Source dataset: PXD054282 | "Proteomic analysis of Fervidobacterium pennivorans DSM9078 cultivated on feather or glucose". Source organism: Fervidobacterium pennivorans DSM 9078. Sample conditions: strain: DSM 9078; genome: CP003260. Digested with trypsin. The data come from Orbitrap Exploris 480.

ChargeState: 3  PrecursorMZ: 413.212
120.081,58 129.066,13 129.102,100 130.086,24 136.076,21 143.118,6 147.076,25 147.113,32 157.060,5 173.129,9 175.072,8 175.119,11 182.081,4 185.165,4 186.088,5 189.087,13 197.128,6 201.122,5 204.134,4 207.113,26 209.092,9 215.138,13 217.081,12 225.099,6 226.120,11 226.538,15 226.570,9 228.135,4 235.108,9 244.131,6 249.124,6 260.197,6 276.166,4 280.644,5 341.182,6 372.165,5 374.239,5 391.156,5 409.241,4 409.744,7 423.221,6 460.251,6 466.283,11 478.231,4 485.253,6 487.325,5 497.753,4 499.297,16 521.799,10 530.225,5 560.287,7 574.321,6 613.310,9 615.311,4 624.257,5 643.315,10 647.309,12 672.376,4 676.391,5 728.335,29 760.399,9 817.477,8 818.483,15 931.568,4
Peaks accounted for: 120.081: imm F | 129.102: y1-H2O | 130.086: y1-NH3 | 147.113: y1 | 226.120: b2-H2O | 244.131: b2 | 280.644: y4²⁺ | 372.165: int(SHF) | 423.221: y3 | 478.231: b4 | 485.253: int(FISH) | 497.753: y8²⁺ | 560.287: y4 | 647.309: y5 | 760.399: y6
Best candidate: DKSFISHFEK
Confidence: high
Lower-ranked matches: none
Modifications: none
Monoisotopic mass: 1236.6139 Da
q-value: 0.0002
Taxon: Fervidobacterium pennivorans
Measured neutral mass: 1236.614 Da
Order not fixed by the main ion series: D1-K2, S3-F4, F8-E9